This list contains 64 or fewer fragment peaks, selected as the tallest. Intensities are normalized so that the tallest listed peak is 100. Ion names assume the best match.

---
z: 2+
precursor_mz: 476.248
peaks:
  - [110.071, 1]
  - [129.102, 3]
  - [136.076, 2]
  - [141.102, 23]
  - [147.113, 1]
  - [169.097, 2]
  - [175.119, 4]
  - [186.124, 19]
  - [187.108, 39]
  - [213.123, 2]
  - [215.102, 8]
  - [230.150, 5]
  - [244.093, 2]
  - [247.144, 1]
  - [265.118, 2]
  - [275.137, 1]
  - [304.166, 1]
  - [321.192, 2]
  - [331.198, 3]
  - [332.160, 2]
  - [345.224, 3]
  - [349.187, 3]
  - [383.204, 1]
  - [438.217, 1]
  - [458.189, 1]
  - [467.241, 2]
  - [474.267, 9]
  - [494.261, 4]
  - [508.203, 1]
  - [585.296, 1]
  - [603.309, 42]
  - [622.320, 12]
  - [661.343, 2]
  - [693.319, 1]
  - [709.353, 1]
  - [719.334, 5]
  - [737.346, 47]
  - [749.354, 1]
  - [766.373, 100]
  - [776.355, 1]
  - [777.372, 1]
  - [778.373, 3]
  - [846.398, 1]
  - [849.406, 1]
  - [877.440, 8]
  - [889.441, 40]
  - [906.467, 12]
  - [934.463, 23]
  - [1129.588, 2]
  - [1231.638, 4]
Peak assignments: y1 (175.12), y3 (345.22), y4 (474.27), y5 (603.31), y6 (766.37), b2 (349.19), b6 (777.37), y5-H2O (585.30), b2-NH3 (332.16), a2 (321.19), precursor-H2O^2 (467.24), immonium Y (136.08)
ID: K[Carbamidomethyl]YEEVAR
Confidence: 70%
Alternative assignments: [Carbamidomethyl]-KYEEVAR (confidence 20%)
These differ only in where the modification sits.
Precursor neutral mass: 950.481 Da

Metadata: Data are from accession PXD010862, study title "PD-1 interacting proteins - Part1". The material is from Mus musculus. Sample conditions: material: CD4+ effector T cells; extract: Strep-Tactin affinity purification of PD-1 complexes. The sample was digested using trypsin. The data come from Orbitrap Fusion Lumos. These are deconvoluted peaks, so an ion of higher charge, the precursor included, can appear at its 1+ m/z.